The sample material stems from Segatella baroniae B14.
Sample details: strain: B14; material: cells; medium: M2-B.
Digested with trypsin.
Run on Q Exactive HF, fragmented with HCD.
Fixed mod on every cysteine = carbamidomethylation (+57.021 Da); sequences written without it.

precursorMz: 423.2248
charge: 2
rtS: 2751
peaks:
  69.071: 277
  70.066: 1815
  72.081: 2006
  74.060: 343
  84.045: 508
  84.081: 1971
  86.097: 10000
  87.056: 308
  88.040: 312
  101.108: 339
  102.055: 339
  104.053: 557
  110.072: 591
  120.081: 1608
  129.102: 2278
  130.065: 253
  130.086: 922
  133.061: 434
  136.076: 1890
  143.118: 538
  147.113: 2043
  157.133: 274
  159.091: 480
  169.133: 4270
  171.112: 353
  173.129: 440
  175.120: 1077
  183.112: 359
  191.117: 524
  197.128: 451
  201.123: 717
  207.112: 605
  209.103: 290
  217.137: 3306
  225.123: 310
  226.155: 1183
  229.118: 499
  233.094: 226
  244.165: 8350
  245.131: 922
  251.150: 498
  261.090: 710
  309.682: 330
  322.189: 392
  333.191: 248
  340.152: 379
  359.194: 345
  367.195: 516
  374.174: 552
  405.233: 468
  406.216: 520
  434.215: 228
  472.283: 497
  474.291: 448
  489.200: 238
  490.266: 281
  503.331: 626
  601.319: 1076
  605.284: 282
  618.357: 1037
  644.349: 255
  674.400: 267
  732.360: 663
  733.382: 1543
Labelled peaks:
147.11  y(1) +K
244.17  y(2) +P
359.19  y(3) +D
601.32  y(5) +EI
732.36  y(6) +M
245.13  b(2) +LM
374.17  b(3) +E
129.10  y(1)-18
130.09  y(1)-17
226.16  y(2)-18
217.14  a(2)
201.12  int ID-28
229.12  int ID
233.09  int ME-28
261.09  int ME
489.20  int MEID
70.07  immonium P
84.05  immonium E-18
84.08  immonium K-17
86.10  immonium L/I
88.04  immonium D
101.11  immonium K
102.06  immonium E
104.05  immonium M
First choice: LMEIDPK
Chance of being right: 0.99
Also possible: -
Modifications: none | Chemical formula: C37H64N8O12S | Calculated monoisotopic mass: 844.4364 Da | Bond coverage: 6 of 6 | From protein: Polyribonucleotide nucleotidyltransferase (pnp, D8DXI4) | Protein positions: 680-686 | Taxon: Segatella baroniae